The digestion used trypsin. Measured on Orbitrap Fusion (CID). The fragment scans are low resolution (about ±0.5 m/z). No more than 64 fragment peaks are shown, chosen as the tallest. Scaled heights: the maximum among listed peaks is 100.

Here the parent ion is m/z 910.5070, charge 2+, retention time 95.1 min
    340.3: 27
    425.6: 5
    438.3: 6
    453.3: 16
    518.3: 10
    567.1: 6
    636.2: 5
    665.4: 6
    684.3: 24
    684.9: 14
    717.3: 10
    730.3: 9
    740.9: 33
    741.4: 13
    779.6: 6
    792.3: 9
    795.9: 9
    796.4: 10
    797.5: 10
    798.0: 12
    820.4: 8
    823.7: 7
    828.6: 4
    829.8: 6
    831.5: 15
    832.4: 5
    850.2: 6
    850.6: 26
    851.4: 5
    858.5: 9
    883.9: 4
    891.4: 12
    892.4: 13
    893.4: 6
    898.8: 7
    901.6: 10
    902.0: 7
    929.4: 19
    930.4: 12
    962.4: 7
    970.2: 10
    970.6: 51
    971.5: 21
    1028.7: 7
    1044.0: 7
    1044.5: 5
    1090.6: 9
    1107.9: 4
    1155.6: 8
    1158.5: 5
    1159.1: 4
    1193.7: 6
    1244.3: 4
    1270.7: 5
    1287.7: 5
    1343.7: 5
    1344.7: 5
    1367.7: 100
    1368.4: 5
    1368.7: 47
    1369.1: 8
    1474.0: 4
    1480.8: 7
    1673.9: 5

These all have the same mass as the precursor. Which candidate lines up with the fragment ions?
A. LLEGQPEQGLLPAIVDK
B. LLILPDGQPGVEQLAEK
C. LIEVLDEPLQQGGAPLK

LLILPDGQPGVEQLAEK (B). Tally of matched b and y ions: 2 for A, 16 for B and 3 for C.

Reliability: 99%
What each peak is:
1367.7,y13
970.6,y9
740.9,y14++
340.3,b3
850.6,b8
684.3,y13++
971.5,y9 13C
929.4,b9-H2O
453.3,b4
930.4,b9-H2O 13C
901.6,p-H2O++
797.5,y15++
717.3,y6
1155.6,y11
1480.8,y14
665.4,b6
1344.7,b13-NH3 13C
1270.7,y12
851.4,b8 13C
1673.9,b16
1343.7,b13-NH3
1474.0,b14